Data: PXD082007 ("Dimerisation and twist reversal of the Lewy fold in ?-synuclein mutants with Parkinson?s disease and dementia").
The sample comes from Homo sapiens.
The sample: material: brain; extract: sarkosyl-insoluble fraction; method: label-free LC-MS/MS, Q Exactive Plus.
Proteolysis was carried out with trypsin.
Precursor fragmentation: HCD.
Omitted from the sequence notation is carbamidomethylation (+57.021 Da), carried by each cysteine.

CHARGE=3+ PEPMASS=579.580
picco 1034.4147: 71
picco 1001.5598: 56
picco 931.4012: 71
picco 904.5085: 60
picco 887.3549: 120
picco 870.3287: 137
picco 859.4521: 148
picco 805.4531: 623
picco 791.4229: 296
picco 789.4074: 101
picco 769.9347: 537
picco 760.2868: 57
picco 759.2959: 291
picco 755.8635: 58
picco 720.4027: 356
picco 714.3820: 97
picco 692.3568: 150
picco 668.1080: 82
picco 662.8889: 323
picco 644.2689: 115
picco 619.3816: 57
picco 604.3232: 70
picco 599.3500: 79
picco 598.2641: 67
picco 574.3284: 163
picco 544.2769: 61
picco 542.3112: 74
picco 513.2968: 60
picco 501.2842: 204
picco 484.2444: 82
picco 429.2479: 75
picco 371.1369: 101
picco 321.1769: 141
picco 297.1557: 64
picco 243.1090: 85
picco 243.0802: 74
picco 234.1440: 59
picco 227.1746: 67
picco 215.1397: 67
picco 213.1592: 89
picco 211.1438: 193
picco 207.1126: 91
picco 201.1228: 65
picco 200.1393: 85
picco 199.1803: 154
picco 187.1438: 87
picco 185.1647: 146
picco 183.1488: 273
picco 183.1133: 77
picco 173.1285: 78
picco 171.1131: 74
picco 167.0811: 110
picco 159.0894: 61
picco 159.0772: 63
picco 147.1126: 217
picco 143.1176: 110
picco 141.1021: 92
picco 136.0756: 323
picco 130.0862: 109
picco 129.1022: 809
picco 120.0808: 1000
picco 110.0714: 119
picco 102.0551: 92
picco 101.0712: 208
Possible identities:
1) EMQNLSFQDCYSSK: 99%
Modified residues: only the fixed ones; Elemental formula: C72H109N19O27S2; Share of listed intensity explained: 40%; Backbone bonds with an ion: 8 of 13; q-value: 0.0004; Species: Homo sapiens; Measured neutral mass: 1735.718 Da
Annotated peaks:
mz,ion
120.0808,Imm-F
129.1022,y1-H2O
136.0756,Imm-Y
759.2959,y6
147.1126,y1
101.0712,Imm-Q
321.1769,y3
870.3287,y7-NH3
887.3549,y7
644.2689,y5
130.0862,y1-NH3
371.1369,b3-H2O
102.0551,a1
484.2444,y4
243.0802,b2-H2O
1034.4147,y8
598.2641,b5-H2O
234.1440,y2